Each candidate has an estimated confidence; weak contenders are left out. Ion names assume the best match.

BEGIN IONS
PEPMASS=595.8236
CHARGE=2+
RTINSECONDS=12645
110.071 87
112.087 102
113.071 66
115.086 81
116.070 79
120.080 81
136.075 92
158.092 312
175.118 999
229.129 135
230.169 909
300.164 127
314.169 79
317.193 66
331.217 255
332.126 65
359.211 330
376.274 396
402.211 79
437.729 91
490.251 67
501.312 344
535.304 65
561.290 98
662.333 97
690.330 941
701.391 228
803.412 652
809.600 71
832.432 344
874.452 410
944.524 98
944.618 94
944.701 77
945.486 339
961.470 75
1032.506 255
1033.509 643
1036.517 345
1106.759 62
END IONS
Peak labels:
175.118 y1
317.193 y3
501.312 y5
701.391 y7
832.432 y8
359.211 b1
490.251 b2
561.290 b3
690.330 b4
803.412 b5
874.452 b6
945.486 b7
158.092 y1-NH3
229.129 y2-NH3
300.164 y3-NH3
331.217 a1
662.333 a4
314.169 int(AEL)
332.126 int(MAE)
112.087 imm(R-NH3)
230.169 cleaved tag
Candidate: [TMT6plex]-EMAELAAAR (0.99)
Calculated monoisotopic mass: 1189.6328 Da; Mass error: -0.1 ppm; Share of listed intensity explained: 71%; Bonds covered: 8 of 8; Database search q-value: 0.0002; Protein: Flagellar associated protein (CHLRE_03g171900v5, A0A2K3DX53); Protein positions: 416-424; Organism: Chlamydomonas reinhardtii; Residues whose order the peaks leave open: none

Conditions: Sample organism: Chlamydomonas reinhardtii. enzyme=trypsin. Fragmentation by HCD.